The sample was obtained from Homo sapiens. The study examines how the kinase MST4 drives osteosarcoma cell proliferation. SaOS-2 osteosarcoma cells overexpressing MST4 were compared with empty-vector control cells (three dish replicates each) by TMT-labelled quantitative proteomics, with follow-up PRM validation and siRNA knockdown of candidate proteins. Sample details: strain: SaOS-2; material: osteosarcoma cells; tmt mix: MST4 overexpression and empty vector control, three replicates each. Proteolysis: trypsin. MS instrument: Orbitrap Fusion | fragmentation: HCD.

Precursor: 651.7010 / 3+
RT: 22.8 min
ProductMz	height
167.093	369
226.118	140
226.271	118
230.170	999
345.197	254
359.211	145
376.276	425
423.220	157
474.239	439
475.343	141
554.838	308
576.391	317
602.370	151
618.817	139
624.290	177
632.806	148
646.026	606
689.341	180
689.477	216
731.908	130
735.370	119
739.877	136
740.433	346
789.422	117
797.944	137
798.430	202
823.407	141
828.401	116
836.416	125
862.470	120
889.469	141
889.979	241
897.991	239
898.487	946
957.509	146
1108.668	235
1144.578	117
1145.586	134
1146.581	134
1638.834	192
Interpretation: (tmt)-EDSQRPGAH(cam)LTVK(tmt) - 70%
Neutral mass: 1952.081 Da
Annotation:
* 226.118 = PGA internal
* 230.170 = whole tag
* 359.211 = b1
* 376.276 = y1
* 423.220 = b5^2+
* 474.239 = b2
* 475.343 = y2
* 554.838 = y8^2+
* 576.391 = y3
* 632.806 = b9^2+
* 646.026 = precursor-17^3+
* 689.341 = b4
* 689.477 = y4
* 731.908 = y11-17^2+
* 739.877 = b11^2+
* 740.433 = y11^2+
* 789.422 = b12^2+
* 797.944 = y12^2+
* 828.401 = b5-17
* 1108.668 = y8